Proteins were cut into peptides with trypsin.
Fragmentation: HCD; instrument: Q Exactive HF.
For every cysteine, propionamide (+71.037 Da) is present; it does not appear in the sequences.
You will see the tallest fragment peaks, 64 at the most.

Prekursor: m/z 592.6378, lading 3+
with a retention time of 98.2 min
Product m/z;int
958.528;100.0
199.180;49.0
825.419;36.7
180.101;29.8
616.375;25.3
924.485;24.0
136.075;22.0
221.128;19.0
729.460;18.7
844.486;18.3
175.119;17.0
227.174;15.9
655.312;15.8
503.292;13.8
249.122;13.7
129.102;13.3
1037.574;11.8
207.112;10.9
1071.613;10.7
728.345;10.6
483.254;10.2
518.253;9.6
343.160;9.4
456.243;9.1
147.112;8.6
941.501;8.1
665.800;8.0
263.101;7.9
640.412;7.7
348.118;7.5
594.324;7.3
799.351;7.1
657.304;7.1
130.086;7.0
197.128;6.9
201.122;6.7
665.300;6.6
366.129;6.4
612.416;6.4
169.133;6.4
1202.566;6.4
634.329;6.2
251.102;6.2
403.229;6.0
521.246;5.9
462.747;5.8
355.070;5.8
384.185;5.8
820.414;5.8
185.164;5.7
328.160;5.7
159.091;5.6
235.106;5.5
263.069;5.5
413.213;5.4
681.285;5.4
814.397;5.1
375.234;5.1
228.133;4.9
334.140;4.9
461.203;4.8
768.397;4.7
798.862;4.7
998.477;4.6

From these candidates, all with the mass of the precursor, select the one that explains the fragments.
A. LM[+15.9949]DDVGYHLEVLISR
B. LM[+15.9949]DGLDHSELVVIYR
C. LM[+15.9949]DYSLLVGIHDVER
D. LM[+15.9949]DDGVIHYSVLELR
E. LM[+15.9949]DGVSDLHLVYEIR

Best fit: C

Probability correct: 0.99
Labelled peaks:
imm. Y 136.08
y1 175.12
b2-64 197.13
y5(2+) 328.16
internal DYS-18 348.12
internal DYS 366.13
y3 403.23
y7(2+) 413.21
y8(2+) 462.75
y4 518.25
y5 655.31
y6 768.40
y7 825.42
y8 924.49
y9 1037.57